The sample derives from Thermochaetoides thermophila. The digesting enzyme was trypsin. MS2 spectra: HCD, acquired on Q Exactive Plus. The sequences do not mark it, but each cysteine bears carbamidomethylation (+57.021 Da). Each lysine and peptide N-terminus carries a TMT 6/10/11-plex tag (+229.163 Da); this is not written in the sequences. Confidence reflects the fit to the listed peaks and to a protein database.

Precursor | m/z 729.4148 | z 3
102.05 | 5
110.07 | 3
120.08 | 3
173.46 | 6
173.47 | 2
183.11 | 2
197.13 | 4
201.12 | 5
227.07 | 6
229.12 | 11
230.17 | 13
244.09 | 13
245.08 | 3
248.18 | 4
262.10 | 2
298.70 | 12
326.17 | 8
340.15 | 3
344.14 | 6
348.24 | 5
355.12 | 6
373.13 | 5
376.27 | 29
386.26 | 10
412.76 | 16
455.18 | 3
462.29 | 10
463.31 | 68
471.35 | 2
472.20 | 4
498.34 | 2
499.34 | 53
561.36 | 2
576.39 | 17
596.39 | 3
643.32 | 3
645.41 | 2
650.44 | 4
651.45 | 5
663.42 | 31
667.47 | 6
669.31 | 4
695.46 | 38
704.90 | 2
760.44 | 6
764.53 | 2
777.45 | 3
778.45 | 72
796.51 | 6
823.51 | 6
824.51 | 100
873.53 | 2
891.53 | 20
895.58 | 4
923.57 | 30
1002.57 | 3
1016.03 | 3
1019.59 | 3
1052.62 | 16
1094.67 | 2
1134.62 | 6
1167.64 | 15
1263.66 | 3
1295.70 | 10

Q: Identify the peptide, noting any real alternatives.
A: GVLPVEVEDQIDSLSK, 99%

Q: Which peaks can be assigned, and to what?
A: Imm-E 102.05; SL-H2O internal 183.11; PV internal 197.13; SL internal 201.12; ED-H2O internal 227.07; VE internal 229.12; cleaved tag 230.17; DQ internal 244.09; ED internal 245.08; PVE internal 326.17; VED internal 344.14; EDQ-H2O internal 355.12; EDQ internal 373.13; y1 376.27; b2 386.26; y2 463.31; a3 471.35; VEDQ internal 472.20; b3 499.34; y3 576.39; b4 596.39; y4-H2O 645.41; y4 663.42; a5 667.47; PVEVED internal 669.31; b5 695.46; y5-H2O 760.44; y5 778.45; a6 796.51; b6 824.51; y6-H2O 873.53; y6 891.53; a7 895.58; b7 923.57; y7-NH3 1002.57; y7 1019.59; b8 1052.62; y8 1134.62; b9 1167.64; y9 1263.66; b10 1295.70

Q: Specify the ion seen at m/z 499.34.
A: m/z 499.34: b3, the first 3 residues (GVL), charge 1+.

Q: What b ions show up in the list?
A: b2, b3, b4, b5, b6, b7, b8, b9 and b10.

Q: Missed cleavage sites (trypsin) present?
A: It has none.